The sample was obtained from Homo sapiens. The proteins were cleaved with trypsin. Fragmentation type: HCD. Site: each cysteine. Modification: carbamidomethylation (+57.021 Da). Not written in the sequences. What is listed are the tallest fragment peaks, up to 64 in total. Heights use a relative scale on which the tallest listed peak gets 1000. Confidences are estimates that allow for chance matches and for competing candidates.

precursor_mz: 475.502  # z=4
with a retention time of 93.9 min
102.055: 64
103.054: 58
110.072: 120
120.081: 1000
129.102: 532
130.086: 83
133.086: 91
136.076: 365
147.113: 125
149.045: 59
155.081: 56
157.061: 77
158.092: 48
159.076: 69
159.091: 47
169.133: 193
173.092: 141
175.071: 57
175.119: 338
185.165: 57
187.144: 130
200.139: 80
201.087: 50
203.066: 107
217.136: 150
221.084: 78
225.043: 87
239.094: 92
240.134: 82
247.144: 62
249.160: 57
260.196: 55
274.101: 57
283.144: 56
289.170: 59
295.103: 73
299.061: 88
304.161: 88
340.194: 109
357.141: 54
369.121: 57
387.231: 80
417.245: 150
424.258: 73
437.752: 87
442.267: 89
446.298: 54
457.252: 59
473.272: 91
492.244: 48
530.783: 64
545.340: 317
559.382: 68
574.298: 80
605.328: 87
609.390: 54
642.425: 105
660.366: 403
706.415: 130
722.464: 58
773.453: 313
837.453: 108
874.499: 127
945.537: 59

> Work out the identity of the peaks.
immonium E	102.055
immonium F	120.081
immonium Y	136.076
y1-NH3+	158.092
a2+	173.092
internal SD-CO	175.071
y1+	175.119
b2+	201.087
internal SD	203.066
internal SDA	274.101
y2+	304.161
y6++	387.231
y3+	417.245
b4-H2O+	424.258
y7++	437.752
b4+	442.267
y8++	473.272
y9++	530.783
y4+	545.340
y10++	574.298
b5+	605.328
y5+	660.366
y6+	773.453
y7+	874.499
y8+	945.537

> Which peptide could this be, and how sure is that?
{"AEKLYFSDATLDKIER": 0.99}

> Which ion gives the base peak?
What appears at m/z 120.081 is immonium F, namely the immonium ion of phenylalanine.

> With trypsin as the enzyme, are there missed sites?
Count: 2. Location: after K3 and K13.

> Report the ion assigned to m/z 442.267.
The ion b4+ gives the peak at m/z 442.267; it corresponds to the first 4 residues (AEKL), charge 1+.